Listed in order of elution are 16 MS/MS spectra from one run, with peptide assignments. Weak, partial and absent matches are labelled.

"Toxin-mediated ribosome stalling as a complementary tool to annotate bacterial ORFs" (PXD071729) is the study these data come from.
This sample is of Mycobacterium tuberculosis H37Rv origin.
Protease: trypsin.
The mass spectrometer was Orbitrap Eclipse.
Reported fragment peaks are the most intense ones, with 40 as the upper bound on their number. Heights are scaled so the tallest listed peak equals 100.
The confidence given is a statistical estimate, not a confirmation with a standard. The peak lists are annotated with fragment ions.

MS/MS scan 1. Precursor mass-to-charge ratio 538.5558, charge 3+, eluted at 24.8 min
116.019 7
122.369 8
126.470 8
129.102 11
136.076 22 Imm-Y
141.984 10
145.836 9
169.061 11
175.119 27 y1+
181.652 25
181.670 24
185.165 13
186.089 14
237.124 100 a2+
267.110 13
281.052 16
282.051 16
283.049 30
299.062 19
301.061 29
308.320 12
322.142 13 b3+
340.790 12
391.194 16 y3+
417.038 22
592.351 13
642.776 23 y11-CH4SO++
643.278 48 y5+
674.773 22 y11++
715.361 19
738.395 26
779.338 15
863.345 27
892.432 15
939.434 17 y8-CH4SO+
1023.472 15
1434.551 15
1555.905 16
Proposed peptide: TYGC[Carbamidomethyl]QM[Oxidation]NVHDSER picked at isotope +1 (0.75)

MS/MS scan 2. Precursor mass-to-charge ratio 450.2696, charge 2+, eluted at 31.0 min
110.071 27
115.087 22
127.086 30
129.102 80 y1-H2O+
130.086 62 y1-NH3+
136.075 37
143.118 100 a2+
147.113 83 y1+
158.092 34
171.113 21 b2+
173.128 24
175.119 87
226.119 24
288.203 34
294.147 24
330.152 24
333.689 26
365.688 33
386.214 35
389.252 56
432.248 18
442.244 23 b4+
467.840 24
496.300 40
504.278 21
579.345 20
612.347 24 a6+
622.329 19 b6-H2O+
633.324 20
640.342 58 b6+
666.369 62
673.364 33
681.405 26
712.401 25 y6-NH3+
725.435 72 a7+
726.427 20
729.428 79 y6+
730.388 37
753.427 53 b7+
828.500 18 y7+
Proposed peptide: AVDRPTLK (0.99)
Modifications: none
From protein: Polyphosphate kinase (ppk, P9WHV9)
Protein's organism: Mycobacterium tuberculosis

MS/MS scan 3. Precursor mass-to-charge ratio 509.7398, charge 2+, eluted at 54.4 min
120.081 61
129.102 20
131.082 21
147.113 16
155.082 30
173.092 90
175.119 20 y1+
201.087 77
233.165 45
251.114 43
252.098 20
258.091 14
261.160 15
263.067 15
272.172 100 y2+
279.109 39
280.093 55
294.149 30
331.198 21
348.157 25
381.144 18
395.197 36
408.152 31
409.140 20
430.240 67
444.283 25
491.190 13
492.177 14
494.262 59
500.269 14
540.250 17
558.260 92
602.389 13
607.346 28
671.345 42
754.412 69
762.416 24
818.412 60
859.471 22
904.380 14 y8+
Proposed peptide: LGMDDVDPR picked at isotope +1 (0.65)

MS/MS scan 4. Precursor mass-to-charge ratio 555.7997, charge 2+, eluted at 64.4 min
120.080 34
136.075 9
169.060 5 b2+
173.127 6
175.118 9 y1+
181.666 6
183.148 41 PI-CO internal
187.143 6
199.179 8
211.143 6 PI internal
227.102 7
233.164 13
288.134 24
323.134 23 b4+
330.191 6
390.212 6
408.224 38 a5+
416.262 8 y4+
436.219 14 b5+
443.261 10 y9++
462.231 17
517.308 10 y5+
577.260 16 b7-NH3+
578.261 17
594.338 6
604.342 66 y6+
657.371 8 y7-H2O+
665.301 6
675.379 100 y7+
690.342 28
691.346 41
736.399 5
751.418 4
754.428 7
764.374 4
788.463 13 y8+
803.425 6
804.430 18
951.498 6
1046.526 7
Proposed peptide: AN[Ammonia-loss]GPIASTGLAR (0.70)

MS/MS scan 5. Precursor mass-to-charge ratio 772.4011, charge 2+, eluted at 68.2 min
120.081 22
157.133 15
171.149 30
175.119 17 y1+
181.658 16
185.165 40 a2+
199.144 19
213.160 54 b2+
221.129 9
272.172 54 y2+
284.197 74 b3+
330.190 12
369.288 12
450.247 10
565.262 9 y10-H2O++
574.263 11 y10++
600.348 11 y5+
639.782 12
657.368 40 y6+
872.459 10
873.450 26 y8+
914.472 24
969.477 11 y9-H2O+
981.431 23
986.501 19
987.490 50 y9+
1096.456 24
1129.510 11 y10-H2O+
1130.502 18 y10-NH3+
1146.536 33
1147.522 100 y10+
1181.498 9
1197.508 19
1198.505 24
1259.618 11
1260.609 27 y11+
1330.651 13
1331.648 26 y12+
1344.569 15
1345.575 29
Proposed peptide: VLAIC[Carbamidomethyl]NTN[Deamidated]GSQIPR (0.85) / VLAIC[Carbamidomethyl]N[Deamidated]TNGSQIPR (0.10)
Localization is not certain.
Modifications: carbamidomethylation on C5 and deamidation on N8
From protein: Glutamine--fructose-6-phosphate aminotransferase [isomerizing] (glmS, P9WN49)
Protein's organism: Mycobacterium tuberculosis

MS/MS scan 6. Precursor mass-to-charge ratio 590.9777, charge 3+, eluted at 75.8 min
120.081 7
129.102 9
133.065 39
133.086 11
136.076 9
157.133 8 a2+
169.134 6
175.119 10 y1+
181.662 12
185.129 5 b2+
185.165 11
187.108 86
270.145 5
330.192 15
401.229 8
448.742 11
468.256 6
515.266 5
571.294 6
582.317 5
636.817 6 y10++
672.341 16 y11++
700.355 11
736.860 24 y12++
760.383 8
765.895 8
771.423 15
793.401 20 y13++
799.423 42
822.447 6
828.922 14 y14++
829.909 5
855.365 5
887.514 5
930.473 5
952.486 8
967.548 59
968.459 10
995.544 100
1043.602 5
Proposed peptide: LAIEAQAEIDREQQR picked at isotope +1 (0.90)
Modifications: none
From protein: Possible integral membrane protein (Rv1779c, O53930)
Protein's organism: Mycobacterium tuberculosis

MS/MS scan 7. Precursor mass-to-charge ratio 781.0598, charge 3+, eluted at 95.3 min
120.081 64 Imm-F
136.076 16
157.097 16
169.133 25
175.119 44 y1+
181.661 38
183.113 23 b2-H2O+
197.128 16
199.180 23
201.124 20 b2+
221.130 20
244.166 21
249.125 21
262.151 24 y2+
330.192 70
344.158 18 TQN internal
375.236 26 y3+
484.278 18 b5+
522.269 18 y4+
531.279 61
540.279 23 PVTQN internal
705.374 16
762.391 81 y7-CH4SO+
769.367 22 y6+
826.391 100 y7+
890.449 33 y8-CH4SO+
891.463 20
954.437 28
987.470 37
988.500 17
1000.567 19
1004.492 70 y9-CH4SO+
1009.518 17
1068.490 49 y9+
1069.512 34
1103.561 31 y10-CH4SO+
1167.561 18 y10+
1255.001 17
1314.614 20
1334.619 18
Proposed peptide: LSSPVTQNVTFVNQGGW[Trp->Kynurenin]M[Oxidation]LSR (0.90)
Modifications: oxidation to kynurenine on W17 and oxidation on M18
From protein: Low molecular weight antigen MTB12 (mtb12, P9WIN7)
Protein's organism: Mycobacterium tuberculosis

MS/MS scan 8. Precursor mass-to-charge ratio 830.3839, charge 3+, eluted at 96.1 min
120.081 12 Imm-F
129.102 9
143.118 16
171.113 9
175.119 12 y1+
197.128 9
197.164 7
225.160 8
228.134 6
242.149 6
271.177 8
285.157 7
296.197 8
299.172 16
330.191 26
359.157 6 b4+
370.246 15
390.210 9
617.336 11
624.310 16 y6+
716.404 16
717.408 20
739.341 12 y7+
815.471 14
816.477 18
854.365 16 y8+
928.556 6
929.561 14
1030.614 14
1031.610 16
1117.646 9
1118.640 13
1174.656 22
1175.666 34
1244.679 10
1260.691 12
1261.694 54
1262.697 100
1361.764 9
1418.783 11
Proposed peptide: SAAEIDEGVFETTATIDN[Deamidated]GSFGTR (0.60)

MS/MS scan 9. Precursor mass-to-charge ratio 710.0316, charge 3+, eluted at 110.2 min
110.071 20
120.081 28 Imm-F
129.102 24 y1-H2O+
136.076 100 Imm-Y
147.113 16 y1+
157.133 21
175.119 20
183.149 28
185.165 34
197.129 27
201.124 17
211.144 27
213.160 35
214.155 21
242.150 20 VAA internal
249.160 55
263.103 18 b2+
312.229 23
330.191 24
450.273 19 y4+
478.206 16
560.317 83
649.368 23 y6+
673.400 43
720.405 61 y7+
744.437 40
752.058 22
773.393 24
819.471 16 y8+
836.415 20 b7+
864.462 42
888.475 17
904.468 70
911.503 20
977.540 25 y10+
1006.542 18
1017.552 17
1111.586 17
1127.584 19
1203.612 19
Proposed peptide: FDYPLLSDAQGTVAAQFGVK picked at isotope +1 (0.90)
Modifications: none
From protein: Putative peroxiredoxin Rv1608c (bcpB, P9WID9)
Protein's organism: Mycobacterium tuberculosis

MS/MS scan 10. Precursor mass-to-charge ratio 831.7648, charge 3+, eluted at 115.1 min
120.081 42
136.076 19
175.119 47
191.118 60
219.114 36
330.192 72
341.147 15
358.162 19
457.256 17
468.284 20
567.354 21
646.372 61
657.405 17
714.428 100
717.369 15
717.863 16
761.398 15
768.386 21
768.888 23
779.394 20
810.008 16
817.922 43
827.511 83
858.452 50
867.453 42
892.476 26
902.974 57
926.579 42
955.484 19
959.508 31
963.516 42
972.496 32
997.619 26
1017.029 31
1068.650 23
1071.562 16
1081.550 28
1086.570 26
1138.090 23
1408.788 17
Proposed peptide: none found

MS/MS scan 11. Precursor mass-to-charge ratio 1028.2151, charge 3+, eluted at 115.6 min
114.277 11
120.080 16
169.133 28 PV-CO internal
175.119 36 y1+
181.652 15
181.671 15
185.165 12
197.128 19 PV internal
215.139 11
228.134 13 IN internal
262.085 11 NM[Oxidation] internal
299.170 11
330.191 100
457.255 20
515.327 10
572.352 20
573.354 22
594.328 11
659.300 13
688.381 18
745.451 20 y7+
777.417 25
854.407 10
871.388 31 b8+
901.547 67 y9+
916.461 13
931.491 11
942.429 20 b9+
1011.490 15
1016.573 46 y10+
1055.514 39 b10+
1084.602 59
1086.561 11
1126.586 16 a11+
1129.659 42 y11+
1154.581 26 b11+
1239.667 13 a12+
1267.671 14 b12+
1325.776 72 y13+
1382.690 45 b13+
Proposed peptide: SATENRPDAIVLDINM[Oxidation]PVLDGVSVVTALR picked at isotope +1 (0.90)
Modifications: oxidation on M16
From protein: Transcriptional regulatory protein PrrA (prrA, P9WGM1)
Protein's organism: Mycobacterium tuberculosis

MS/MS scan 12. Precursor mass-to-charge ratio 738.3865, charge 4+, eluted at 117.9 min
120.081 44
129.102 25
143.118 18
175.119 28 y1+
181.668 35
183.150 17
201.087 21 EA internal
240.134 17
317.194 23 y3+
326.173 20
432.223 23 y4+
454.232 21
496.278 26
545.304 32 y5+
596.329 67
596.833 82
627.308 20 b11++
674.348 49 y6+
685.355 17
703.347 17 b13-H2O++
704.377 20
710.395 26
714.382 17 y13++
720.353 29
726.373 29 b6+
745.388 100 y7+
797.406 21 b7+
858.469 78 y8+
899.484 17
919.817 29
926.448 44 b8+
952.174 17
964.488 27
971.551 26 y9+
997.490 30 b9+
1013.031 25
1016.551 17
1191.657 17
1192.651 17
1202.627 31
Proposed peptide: KPEELEAEAQQVAVAEQQLLAELDAAR picked at isotope +1 (0.99)
Modifications: none
From protein: Chromosome partition protein Smc (smc, P9WGF3)
Protein's organism: Mycobacterium tuberculosis

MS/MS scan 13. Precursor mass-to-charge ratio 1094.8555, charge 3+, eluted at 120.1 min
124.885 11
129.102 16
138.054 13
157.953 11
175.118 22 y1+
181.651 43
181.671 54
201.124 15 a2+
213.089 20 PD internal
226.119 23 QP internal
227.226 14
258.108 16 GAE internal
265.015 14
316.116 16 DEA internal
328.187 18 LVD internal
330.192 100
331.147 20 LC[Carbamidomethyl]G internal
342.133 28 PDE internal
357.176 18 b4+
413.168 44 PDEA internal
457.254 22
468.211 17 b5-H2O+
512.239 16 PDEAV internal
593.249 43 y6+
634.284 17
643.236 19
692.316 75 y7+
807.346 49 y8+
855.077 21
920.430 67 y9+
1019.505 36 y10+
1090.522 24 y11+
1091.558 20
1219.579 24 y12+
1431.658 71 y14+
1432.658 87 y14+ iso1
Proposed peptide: EVGAEFVGYLVDLC[Carbamidomethyl]GLQPDEAVLDVGC[Carbamidomethyl]GSGR picked at isotope +1 (0.90)
Modifications: carbamidomethylation on C14 and carbamidomethylation on C27
From protein: Uncharacterised methyltransferase Rv1498c (Rv1498c, P9WLW9)
Protein's organism: Mycobacterium tuberculosis

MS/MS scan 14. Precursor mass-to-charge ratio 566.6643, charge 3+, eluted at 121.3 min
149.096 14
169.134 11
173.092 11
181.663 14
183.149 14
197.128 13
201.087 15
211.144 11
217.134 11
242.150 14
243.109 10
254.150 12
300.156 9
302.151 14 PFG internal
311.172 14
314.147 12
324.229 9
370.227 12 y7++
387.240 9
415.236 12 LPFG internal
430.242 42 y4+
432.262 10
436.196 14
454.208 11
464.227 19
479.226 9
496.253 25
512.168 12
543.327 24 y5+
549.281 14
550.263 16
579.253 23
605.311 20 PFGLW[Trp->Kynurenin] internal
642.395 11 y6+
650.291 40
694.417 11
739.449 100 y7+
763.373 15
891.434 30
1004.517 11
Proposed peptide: AALPFGLW[Trp->Kynurenin]VPVLPGTR (0.35)

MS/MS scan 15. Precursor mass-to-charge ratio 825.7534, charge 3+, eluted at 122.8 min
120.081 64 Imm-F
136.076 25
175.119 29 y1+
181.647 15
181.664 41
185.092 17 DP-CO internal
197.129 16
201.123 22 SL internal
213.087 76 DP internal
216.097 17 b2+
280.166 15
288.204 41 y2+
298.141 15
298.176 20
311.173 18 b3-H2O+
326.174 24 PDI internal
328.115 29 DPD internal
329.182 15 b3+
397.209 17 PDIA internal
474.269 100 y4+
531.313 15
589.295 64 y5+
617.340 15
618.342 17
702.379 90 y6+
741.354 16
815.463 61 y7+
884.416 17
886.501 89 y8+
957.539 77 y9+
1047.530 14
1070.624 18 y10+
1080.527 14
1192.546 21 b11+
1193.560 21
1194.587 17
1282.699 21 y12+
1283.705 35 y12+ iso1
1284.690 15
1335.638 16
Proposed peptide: NTLNDSLTAFDPDIAALIDGELR picked at isotope +1 (0.99)
Modifications: none
From protein: Serine hydroxymethyltransferase 2 (glyA2, P9WGI7)
Protein's organism: Mycobacterium tuberculosis

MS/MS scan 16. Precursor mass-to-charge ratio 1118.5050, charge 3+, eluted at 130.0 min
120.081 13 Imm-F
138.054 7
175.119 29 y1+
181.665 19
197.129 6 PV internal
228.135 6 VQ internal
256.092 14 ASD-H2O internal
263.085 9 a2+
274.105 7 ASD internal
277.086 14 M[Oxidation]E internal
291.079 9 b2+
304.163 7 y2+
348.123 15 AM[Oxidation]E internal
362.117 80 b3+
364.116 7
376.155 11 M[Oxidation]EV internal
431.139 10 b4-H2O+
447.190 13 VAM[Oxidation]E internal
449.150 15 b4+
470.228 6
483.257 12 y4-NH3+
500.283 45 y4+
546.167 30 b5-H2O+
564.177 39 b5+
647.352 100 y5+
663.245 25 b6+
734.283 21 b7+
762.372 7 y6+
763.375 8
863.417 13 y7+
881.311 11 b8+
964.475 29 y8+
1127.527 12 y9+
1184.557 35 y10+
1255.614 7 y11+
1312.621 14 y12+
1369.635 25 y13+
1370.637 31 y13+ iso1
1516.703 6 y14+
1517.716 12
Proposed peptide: C[Pyro-carbamidomethyl]FASDVAM[Oxidation]EVTTDAVQLFGGAGYTTDFPVER (0.75)